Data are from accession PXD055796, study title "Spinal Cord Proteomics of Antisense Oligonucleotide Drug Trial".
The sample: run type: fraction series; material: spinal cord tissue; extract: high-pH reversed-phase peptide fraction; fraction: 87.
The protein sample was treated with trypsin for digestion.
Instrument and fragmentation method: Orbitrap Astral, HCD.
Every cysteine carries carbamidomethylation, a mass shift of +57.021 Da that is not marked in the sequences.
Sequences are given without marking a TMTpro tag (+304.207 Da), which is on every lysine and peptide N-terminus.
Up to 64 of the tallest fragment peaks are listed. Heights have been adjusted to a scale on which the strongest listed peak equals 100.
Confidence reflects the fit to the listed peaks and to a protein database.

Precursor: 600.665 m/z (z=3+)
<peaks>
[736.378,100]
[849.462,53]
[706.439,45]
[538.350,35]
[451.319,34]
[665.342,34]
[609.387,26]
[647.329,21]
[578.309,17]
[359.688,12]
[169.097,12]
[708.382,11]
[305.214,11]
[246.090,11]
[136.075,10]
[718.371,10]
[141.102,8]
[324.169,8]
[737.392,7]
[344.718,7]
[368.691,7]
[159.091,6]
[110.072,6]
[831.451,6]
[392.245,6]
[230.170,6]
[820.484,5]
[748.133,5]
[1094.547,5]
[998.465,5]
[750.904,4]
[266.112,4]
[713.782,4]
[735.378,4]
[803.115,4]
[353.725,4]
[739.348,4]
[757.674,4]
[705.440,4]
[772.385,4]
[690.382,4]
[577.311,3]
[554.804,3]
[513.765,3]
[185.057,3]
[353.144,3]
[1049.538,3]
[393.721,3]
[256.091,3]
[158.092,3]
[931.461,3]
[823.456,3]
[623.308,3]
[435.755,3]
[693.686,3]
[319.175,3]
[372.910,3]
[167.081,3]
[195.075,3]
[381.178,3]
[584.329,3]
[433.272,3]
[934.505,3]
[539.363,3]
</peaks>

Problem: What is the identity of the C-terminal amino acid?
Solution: Lysine, written K.

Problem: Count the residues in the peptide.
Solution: 12 amino acid residues.

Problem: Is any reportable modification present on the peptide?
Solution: No modifications to list.

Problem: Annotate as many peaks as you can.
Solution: 736.378 -> b5; 849.462 -> b6; 706.439 -> y4; 538.350 -> y2; 451.319 -> y1; 665.342 -> b4; 609.387 -> y3; 647.329 -> b4-H2O; 578.309 -> b3; 169.097 -> int(PA); 708.382 -> a5; 305.214 -> intact tag; 246.090 -> int(MN); 718.371 -> b5-H2O; 141.102 -> int(PA-CO); 344.718 -> y4-H2O(2+); 831.451 -> b6-H2O; 392.245 -> b1; 820.484 -> y5; 1094.547 -> b8; 353.725 -> y4(2+); 934.505 -> y6-NH3

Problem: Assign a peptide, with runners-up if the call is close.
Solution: SADSAIMNPASK, very high, 99%

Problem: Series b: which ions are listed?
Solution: b1, b3, b4, b5, b6 and b8.

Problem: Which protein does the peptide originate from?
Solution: Clathrin heavy chain 1 (CLTC, Q00610), residues 67 to 78.

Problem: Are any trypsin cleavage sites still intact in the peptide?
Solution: Missed sites: 0.